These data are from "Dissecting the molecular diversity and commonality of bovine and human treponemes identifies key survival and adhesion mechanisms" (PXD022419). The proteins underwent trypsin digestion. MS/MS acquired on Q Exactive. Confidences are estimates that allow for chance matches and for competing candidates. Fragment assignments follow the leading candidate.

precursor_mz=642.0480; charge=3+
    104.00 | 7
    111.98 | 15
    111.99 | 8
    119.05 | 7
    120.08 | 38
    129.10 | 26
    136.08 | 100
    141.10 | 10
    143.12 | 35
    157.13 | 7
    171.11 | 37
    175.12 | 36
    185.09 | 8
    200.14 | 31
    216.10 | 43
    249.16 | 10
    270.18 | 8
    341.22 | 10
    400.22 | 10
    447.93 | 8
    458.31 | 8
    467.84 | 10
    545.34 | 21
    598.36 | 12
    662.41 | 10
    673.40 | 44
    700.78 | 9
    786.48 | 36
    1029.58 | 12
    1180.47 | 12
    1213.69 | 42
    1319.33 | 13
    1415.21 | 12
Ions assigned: 175.12: y1, 458.31: y4, 545.34: y5, 673.40: y6, 786.48: y7, 1213.69: y12, 171.11: b2, 270.18: b3, 598.36: b6, 143.12: a2, 185.09: int(PS), 216.10: int(SQ), 341.22: int(VIQ)
Match: AVVSQLIPSSGVIQSGLLR
Probability: 0.99
Modifications: none | Precursor mass error: +3.6 ppm | Share of listed intensity explained: 49% | Backbone bonds with an ion: 9 of 18 | Measured neutral mass: 1923.122 Da | Order not shown by the fragments: A1-V2, S4-L6, P8-V12, G16-L18